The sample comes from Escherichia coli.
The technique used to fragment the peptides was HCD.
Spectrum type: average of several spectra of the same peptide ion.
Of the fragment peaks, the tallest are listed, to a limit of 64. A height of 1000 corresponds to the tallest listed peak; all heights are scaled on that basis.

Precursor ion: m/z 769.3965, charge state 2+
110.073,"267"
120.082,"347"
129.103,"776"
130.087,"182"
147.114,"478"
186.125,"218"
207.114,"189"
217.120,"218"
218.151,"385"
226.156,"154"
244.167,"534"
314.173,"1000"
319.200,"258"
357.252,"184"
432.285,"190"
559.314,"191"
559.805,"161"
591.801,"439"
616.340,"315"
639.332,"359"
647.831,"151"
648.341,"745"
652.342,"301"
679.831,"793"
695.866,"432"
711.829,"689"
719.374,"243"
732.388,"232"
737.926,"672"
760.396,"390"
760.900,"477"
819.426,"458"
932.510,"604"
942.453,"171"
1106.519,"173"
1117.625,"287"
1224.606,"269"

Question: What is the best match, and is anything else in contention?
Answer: FSGEGKLSNGELTAK
Estimated probability: 0.99

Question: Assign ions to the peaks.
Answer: y1-H2O = 129.103; y9 = 932.510; y1 = 147.114; precursor-H2O 2+ M+1 = 760.900; y8 = 819.426; y14 2+ = 695.866; precursor-H2O 2+ = 760.396; y2 = 218.151; imm(F) = 120.082; y11 = 1117.625; y3 = 319.200; b7 = 719.374; y7 = 732.388; int GK = 186.125; y11 2+ = 559.314; y4 = 432.285; a2 = 207.114; y1-NH3 = 130.087; b11 = 1106.519